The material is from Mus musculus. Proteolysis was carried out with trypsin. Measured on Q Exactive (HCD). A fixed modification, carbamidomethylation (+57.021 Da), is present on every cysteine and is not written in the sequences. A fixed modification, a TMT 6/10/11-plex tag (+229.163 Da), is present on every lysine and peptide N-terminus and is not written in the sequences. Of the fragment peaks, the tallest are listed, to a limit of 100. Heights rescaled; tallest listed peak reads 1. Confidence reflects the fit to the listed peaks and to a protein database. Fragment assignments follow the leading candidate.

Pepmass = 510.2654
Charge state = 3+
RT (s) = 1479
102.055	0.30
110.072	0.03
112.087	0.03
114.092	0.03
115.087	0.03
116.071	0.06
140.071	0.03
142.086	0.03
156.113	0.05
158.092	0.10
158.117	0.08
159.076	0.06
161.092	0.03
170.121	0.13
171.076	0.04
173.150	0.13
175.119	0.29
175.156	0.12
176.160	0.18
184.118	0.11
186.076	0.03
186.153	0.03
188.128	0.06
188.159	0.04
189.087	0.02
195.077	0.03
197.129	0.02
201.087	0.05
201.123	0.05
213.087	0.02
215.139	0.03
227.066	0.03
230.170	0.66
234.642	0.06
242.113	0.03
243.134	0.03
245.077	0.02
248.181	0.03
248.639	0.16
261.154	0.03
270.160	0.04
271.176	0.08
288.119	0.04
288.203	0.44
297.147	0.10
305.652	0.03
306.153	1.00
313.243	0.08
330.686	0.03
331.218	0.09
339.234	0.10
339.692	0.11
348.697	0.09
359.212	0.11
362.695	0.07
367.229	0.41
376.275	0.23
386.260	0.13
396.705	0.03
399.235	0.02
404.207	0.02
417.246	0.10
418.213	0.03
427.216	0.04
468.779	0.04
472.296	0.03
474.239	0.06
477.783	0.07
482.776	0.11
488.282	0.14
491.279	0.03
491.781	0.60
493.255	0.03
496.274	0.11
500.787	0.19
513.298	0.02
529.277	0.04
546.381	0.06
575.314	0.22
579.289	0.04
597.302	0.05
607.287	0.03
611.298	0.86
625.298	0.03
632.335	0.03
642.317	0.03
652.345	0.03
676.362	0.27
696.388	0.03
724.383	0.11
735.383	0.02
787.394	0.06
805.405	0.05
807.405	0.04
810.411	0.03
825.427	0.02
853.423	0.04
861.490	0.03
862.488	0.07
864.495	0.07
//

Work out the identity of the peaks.
102.055	immonium E
110.072	immonium H
112.087	immonium R-NH3
158.092	y(1)-NH3
159.076	int(SA)
161.092	int(TS-CO)
171.076	int(TS-H2O)
175.119	y(1)
184.118	b(1)++
189.087	int(TS)
201.087	int(AE)
215.139	int(LE-CO)
227.066	int(ED-H2O)
230.170	whole tag
243.134	int(LE)
245.077	int(ED)
248.639	b(2)++
271.176	y(2)-NH3
288.119	int(SAE)
288.203	y(2)
297.147	b(3)-H2O++
306.153	b(3)++
339.234	a(1)
362.695	b(4)++
367.229	b(1)
399.235	y(3)-H2O
417.246	y(3)
418.213	b(5)-H2O++
427.216	b(5)++
488.282	y(4)
496.274	b(2)
575.314	y(5)
611.298	b(3)
676.362	y(6)
696.388	a(4)
724.383	b(4)
787.394	y(7)-H2O
805.405	y(7)
825.427	a(5)
853.423	b(5)

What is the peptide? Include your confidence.
HEDLETSAELR, probability 99%

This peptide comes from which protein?
Titin (Ttn, A2ASS6), residues 9706 to 9716.

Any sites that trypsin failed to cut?
There are none.

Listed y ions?
y1, y2, y3, y4, y5, y6 and y7.